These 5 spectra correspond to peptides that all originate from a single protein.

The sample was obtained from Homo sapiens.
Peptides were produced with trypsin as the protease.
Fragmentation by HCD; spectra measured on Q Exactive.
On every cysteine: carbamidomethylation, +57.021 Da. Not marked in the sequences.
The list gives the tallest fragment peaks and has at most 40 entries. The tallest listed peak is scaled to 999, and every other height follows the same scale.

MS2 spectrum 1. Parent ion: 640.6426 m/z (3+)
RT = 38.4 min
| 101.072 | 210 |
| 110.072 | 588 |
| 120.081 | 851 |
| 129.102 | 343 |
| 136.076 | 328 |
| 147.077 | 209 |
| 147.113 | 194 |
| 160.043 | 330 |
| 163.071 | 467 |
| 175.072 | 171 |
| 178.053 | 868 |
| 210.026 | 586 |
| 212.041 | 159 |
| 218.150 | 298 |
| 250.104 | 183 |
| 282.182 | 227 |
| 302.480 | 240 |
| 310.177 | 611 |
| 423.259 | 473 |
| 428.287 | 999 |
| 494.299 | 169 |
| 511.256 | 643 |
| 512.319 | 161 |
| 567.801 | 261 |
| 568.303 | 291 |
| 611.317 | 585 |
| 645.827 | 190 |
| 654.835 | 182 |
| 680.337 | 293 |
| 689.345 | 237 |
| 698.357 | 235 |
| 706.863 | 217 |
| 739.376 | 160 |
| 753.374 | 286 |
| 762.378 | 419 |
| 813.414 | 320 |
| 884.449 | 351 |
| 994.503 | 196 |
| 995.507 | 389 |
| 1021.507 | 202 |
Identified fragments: y2+ (163.071), y3+ (250.104), b4+ (512.319), b7+ (813.414), b8+ (884.449), b9+ (1021.507), b9++ (511.256), b10++ (567.801), b11++ (611.317), b12++ (654.835), b13++ (698.357), b14++ (762.378), b12-H2O++ (645.827), b13-H2O++ (689.345), b14-H2O++ (753.374), internal SS-CO (147.077), internal SS (175.072), immonium Q (101.072), immonium H (110.072), immonium F (120.081), b10++ iso1 (568.303)
Possible sequences: {"RLLEGEDAHLSSSQFSSG": 0.99}

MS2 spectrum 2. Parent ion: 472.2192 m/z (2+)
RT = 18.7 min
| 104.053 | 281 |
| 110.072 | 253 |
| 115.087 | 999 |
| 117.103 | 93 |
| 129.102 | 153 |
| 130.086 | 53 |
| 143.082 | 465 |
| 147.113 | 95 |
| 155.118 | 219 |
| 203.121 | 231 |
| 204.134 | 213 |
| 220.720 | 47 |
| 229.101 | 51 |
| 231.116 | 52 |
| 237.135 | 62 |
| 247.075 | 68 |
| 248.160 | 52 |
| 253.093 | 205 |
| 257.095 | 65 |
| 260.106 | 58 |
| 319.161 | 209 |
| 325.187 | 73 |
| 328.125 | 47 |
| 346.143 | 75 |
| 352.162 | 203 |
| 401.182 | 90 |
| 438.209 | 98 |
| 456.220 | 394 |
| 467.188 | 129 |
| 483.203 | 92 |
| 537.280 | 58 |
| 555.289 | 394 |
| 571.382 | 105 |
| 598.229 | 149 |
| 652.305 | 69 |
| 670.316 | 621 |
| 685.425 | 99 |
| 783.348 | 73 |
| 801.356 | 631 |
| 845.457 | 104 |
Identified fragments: y1+ (147.113), y2+ (204.134), y3+ (319.161), y4+ (456.220), y5+ (555.289), y6+ (670.316), y7+ (801.356), y7++ (401.182), b1+ (143.082), y1-H2O+ (129.102), y1-NH3+ (130.086), y4-H2O+ (438.209), y5-H2O+ (537.280), y6-H2O+ (652.305), y7-H2O+ (783.348), a1+ (115.087), internal VH (237.135), internal MD (247.075), internal HD (253.093), internal MDV (346.143), internal DVH (352.162), internal DVHD (467.188), internal MDVH (483.203), immonium M (104.053), immonium H (110.072)
Possible sequences: {"[Carbamyl]-VMDVHDGK": 0.85}

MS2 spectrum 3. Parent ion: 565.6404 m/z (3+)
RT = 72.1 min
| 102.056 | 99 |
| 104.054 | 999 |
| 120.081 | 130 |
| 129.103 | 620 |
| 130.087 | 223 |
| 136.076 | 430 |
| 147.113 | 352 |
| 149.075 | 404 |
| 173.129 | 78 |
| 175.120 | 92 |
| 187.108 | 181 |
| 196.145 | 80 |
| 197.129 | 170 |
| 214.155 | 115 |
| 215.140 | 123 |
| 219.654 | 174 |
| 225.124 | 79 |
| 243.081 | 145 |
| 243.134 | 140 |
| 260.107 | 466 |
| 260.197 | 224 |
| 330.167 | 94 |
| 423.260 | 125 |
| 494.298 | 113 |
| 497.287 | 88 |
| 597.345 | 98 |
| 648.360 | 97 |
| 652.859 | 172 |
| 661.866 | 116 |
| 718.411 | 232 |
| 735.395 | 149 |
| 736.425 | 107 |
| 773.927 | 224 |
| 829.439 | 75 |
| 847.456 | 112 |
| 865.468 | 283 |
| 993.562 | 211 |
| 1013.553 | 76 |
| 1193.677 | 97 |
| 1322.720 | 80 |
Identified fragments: y1+ (147.113), y2+ (260.197), y3+ (423.260), y4+ (494.298), y6+ (736.425), y7+ (865.468), y8+ (993.562), y8++ (497.287), y10+ (1193.677), y10++ (597.345), y11+ (1322.720), y11++ (661.866), y12++ (718.411), b2+ (260.107), y1-H2O+ (129.103), y1-NH3+ (130.087), y7-H2O+ (847.456), y11-H2O++ (652.859), y13-NH3++ (773.927), b2-NH3+ (243.081), internal IE-CO (215.140), internal IE-H2O (225.124), internal IE (243.134), internal IES (330.167), immonium E (102.056), immonium M (104.054), immonium Y (136.076)
Possible sequences: {"MQIESLKEELAYLK": 0.99}

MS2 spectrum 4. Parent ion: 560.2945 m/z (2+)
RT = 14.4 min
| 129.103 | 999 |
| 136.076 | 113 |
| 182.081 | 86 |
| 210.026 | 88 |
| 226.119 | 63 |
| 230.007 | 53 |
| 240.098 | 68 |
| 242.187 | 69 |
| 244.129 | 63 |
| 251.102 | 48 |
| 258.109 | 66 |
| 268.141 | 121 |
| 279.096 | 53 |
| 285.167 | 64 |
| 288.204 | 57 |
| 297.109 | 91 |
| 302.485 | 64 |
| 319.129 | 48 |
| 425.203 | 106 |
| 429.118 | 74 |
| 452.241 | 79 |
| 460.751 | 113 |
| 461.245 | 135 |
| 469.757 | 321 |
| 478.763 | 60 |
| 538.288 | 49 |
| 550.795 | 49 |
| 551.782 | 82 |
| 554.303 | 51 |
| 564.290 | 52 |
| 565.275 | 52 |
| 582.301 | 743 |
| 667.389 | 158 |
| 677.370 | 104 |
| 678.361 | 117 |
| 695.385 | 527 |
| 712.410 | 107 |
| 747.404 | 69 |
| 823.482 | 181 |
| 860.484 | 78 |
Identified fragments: y1+ (182.081), y2+ (297.109), y3+ (425.203), y4+ (538.288), b2+ (285.167), b5+ (582.301), b6+ (695.385), b7+ (823.482), b8++ (469.757), y2-H2O+ (279.096), b2-NH3+ (268.141), b5-H2O+ (564.290), b5-NH3+ (565.275), b6-H2O+ (677.370), b6-NH3+ (678.361), b8-H2O++ (460.751), b8-NH3++ (461.245), a5+ (554.303), a6+ (667.389), prec-NH3++ (551.782), internal IK (242.187), internal KD (244.129), immonium Y (136.076)
Possible sequences: {"QRPAEIKDY": 0.99}

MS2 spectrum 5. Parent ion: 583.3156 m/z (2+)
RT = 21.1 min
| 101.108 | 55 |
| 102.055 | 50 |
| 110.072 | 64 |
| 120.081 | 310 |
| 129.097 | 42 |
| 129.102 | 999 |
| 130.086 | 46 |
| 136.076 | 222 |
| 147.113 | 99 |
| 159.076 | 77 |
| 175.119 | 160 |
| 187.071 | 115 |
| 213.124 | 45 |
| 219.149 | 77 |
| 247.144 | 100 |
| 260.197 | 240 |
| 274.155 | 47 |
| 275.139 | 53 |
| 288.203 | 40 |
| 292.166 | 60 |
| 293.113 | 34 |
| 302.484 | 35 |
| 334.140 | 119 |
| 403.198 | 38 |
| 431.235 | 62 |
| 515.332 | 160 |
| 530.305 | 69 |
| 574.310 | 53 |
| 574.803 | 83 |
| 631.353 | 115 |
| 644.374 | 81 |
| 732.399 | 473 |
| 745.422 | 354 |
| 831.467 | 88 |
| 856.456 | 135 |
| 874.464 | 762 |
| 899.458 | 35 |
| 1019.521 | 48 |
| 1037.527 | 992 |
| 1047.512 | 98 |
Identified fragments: y1+ (175.119), y2+ (288.203), y4+ (515.332), y5+ (644.374), y6+ (745.422), y7+ (874.464), y8+ (1037.527), b2+ (292.166), y7-H2O+ (856.456), y8-H2O+ (1019.521), b2-H2O+ (274.155), b2-NH3+ (275.139), b3-H2O+ (403.198), a1+ (101.108), prec-H2O++ (574.310), prec-NH3++ (574.803), internal YE (293.113), immonium E (102.055), immonium Y (136.076)
Possible sequences: {"KYETELNLR": 0.99}

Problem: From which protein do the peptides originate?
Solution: Keratin, type I cytoskeletal 14 (KRT14, P02533).

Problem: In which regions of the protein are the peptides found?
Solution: QRPAEIKDY (154-162), KYETELNLR (203-211), MQIESLKEELAYLK (237-250), RLLEGEDAHLSSSQFSSG (417-434), VMDVHDGK (452-459).

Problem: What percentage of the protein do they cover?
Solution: Residues covered: 58; residues in the protein: 472; coverage: 12%.